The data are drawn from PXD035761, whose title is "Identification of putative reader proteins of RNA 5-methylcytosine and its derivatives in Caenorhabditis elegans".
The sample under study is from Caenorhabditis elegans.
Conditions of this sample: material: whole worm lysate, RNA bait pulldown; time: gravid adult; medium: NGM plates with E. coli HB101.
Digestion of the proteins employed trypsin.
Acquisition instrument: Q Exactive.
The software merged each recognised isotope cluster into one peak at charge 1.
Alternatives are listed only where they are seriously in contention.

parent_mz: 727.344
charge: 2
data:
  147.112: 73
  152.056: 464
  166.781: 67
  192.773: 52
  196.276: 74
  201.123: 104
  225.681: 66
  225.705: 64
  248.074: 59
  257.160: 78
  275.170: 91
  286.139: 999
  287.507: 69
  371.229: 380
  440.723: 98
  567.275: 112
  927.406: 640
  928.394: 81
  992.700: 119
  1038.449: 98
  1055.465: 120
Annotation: y1 147.112, y2 275.170, y4 567.275, y8 927.406, y9 1055.465, b3 286.139, y2-18 257.160
Suggested sequence: IGDIQSSADYEQK
ID confidence: 99%
Theoretical neutral mass: 1452.6733 Da
Cleavages seen: 6 of 12
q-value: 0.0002
From protein: Valine--tRNA ligase (glp-4, Q9U1Q4)
Protein positions: 1004-1016
Precursor neutral mass: 1452.673 Da
Stretches of unproven order: I1-D3, S6-D9, Y10-E11